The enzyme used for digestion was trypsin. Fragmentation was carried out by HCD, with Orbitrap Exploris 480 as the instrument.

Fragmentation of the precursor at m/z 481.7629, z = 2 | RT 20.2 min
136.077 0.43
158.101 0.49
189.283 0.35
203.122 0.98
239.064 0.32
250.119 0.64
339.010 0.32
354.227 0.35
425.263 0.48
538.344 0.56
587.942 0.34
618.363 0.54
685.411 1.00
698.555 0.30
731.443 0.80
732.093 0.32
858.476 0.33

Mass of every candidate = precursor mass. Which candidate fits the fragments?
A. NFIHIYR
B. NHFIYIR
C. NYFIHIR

The peptide is NYFIHIR (C).

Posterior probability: 0.98
Identified fragments: y3 = 425.263, y4 = 538.344, y5 = 685.411, a2 = 250.119, immonium Y = 136.077